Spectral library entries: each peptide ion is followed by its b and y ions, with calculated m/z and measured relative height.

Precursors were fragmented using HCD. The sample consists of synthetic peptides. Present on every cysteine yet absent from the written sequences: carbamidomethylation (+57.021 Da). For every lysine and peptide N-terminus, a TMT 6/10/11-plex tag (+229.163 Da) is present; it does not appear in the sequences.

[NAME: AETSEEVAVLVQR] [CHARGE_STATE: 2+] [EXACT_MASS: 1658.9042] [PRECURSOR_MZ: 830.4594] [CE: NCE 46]
175.119 (500) [y1+]  301.207 (320) [b1+]
303.178 (100) [y2+]  402.246 (240) [y3+]
430.250 (290) [b2+]  515.330 (80) [y4+]
531.298 (190) [b3+]  614.398 (50) [y5+]
618.330 (200) [b4+]  685.436 (60) [y6+]
747.372 (490) [b5+]  784.504 (90) [y7+]
876.415 (1000) [b6+]  913.547 (50) [y8+]
975.483 (310) [b7+]  1042.589 (10) [y9+]
1046.520 (240) [b8+]  1129.621 (30) [y10+]
1145.589 (30) [b9+]  1230.669 (30) [y11+]
1359.711 (10) [y12+]
//

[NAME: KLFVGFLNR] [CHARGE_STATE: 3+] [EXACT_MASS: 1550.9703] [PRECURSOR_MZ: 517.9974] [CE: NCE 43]
175.119 (670) [y1+]  289.162 (70) [y2+]
294.218 (310) [b1++]  350.760 (250) [b2++]
402.246 (80) [y3+]  424.294 (380) [b3++]
473.828 (240) [b4++]  502.339 (1000) [b5++]
549.314 (70) [y4+]  575.873 (190) [b6++]
587.428 (100) [b1+]  606.336 (380) [y5+]
689.437 (70) [b8++]  705.404 (310) [y6+]
852.473 (260) [y7+]  965.557 (270) [y8+]
1003.670 (100) [b5+]
//

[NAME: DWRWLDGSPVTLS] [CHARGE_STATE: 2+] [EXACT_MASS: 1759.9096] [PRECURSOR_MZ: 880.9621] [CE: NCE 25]
219.134 (30) [y2+]  320.182 (40) [y3+]
345.197 (290) [b1+]  516.303 (130) [y5+]
531.276 (10) [b2+]  551.288 (550) [b6++]
579.798 (20) [b7++]  603.335 (10) [y6+]
623.314 (80) [b8++]  660.356 (90) [y7+]
671.841 (30) [b9++]  687.378 (30) [b3+]
721.375 (340) [b10++]  771.899 (710) [b11++]
828.441 (1000) [b12++]  986.541 (20) [b5+]
1101.568 (170) [b6+]  1245.621 (60) [b8+]
1416.727 (50) [y12+]  1441.743 (30) [b10+]
//

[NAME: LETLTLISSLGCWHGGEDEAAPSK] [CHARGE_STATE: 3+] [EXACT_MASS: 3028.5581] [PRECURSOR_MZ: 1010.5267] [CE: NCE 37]
343.254 (200) [b1+]  376.276 (360) [y1+]
463.308 (70) [y2+]  472.297 (170) [b2+]
560.361 (1000) [y3+]  573.345 (190) [b3+]
631.398 (280) [y4+]  663.828 (220) [y11++]
686.429 (160) [b4+]  702.435 (180) [y5+]
787.476 (280) [b5+]  831.477 (170) [y6+]
900.560 (300) [b6+]  946.504 (80) [y7+]
949.506 (60) [b15++]  978.017 (40) [b16++]
1013.644 (260) [b7+]  1042.538 (60) [b17++]
1100.051 (60) [b18++]  1132.568 (110) [y9+]
1187.708 (40) [b9+]  1189.590 (350) [y10+]
1357.814 (50) [b11+]
//